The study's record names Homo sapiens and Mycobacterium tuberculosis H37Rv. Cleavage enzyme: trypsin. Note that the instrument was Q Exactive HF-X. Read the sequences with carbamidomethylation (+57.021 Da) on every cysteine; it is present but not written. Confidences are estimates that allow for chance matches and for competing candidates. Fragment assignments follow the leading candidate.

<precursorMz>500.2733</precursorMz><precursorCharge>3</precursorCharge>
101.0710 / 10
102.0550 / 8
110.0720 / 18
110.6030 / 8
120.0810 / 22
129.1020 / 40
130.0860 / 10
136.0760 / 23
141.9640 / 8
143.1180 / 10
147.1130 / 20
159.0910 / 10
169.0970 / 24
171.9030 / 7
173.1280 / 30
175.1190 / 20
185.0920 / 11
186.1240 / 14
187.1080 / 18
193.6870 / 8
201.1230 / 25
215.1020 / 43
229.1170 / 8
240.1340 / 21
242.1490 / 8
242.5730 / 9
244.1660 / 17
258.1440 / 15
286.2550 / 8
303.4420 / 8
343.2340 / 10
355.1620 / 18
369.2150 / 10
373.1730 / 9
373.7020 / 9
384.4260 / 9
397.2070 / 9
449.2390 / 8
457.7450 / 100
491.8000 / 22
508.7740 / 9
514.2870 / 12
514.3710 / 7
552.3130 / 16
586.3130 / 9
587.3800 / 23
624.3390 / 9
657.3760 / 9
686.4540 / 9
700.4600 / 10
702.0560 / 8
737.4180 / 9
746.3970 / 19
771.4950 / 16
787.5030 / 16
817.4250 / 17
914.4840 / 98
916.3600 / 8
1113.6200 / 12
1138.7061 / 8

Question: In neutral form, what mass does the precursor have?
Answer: 1497.798 Da, found by subtracting 1.00728 from the m/z and multiplying the difference by 3.

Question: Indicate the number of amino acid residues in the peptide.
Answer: 14 residues in total.

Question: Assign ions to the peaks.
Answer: 175.1190 -> y1 +R, 552.3130 -> y4 +YTL, 746.3970 -> y6 +GH, 373.7020 -> y6(2+), 817.4250 -> y7 +A, 914.4840 -> y8 +P, 457.7450 -> y8(2+), 514.2870 -> y9(2+) +L, 586.3130 -> y11(2+) +SG, 215.1020 -> b2 +VD, 186.1240 -> y3-18(2+), 397.2070 -> b4-18, 187.1080 -> a2, 169.0970 -> int(PA), 173.1280 -> int(LS-28), 201.1230 -> int(LS), 229.1170 -> int(DL), 240.1340 -> int(LSG-18), 258.1440 -> int(LSG), 373.1730 -> int(DLSG), 110.0720 -> imm. H, 136.0760 -> imm. Y

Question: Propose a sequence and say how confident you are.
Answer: VDLSGLPAGHYTLR - 99%

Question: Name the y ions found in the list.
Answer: y1, y4, y6, y7, y8, y9 and y11.

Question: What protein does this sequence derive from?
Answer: Secreted protein (Rv1006, O05592, Mycobacterium tuberculosis), residues 502 to 515.

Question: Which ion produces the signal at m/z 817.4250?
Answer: It is y7 at m/z 817.4250: the last 7 residues (AGHYTLR), charge 1+.